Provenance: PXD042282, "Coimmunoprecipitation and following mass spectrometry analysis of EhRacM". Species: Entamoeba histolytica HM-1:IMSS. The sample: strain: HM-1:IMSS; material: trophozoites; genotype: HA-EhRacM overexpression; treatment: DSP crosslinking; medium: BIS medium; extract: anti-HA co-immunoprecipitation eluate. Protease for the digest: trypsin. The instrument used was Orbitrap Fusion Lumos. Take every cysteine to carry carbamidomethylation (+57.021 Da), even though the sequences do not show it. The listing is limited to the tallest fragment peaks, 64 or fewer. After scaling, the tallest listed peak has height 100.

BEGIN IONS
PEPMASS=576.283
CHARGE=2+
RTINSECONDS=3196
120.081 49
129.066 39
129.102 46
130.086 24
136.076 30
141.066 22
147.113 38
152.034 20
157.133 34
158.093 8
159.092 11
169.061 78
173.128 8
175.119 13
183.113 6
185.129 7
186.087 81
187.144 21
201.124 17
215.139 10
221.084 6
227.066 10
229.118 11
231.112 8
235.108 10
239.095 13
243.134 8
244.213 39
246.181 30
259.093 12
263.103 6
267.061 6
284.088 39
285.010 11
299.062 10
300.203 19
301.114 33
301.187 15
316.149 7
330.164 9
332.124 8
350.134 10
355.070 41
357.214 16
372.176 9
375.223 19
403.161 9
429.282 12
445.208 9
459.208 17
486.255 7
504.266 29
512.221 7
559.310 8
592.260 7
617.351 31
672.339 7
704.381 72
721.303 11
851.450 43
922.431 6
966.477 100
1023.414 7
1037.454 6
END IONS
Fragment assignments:
147.113: y1
246.181: y2
375.223: y3
504.266: y4
617.351: y5
704.381: y6
851.450: y7
966.477: y8
186.087: b2
301.114: b3
129.102: y1-H2O
130.086: y1-NH3
357.214: y3-H2O
486.255: y4-H2O
169.061: b2-NH3
284.088: b3-NH3
158.093: a2
173.128: internal SL-CO
183.113: internal SL-H2O
201.124: internal SL
215.139: internal LE-CO
229.118: internal EV
235.108: internal FS
243.134: internal LE
259.093: internal EE
263.103: internal DF
330.164: internal SLE
332.124: internal DFS-H2O
350.134: internal DFS
372.176: internal LEE
459.208: internal SLEE
120.081: imm. F
ID: GQDFSLEEVK
P(correct): 0.99
Not ruled out: none
Mods: none; Elemental formula: C50H78N12O19; Bond coverage: 8 of 9; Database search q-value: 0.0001; Protein match: Zn-dependent peptidase, putative (EHI_124430, C4LZH9); Residues: 521-530; Taxon: Entamoeba histolytica; Order not fixed by the main ion series: G1-Q2